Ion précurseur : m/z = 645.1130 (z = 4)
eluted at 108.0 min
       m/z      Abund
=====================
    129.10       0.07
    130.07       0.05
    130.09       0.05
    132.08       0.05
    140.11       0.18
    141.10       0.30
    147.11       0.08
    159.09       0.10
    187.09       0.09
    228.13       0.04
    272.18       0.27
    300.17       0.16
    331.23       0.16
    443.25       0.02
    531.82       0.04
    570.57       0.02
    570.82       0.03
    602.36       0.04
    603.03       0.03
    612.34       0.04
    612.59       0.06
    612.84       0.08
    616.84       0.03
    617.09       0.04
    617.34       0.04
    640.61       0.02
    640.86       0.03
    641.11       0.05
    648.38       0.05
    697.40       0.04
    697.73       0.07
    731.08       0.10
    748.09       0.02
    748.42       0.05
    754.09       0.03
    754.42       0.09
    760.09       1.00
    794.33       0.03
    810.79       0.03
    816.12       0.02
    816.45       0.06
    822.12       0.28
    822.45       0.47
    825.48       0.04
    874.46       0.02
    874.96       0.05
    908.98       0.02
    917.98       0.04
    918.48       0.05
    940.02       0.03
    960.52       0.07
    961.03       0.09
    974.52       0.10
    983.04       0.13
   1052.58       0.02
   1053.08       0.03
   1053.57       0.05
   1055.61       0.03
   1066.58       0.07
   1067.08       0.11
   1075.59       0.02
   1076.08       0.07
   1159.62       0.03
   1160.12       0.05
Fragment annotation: 147.11 y1+ +K; 331.23 y2+ +K(+56.03); 1055.61 y9+; 825.48 y14++; 648.38 y16+++ +HR; 697.40 y17+++ +F; 731.08 y18+++ +T; 760.09 y19+++ +S; 822.12 y20+++ +W; 616.84 y20++++; 300.17 b2+ +LW; 129.10 y1-H2O+; 130.09 y1-NH3+; 272.18 a2+; 640.61 precursor-H2O++++; 640.86 precursor-NH3++++; 159.09 W immonium; 617.09 y20++++ M+1; 617.34 y20++++ M+2; 641.11 precursor-NH3++++ M+1; 697.73 y17+++ M+1; 822.45 y20+++ M+1
Best match: LWSTFHRPELVRPALENSLK(+56.03)K
ID confidence: 40%

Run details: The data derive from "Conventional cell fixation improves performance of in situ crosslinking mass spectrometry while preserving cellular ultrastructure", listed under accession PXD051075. The study covers Escherichia coli and Homo sapiens. Sample conditions: strain: A549; material: cells; treatment: no fixation; dose: 1 mM labeling reagent; time: 30 min labeling; medium: Ham's F-12K with 10% FBS. Peptides were produced with trypsin as the protease. Note that the data were acquired on Orbitrap Eclipse with HCD fragmentation.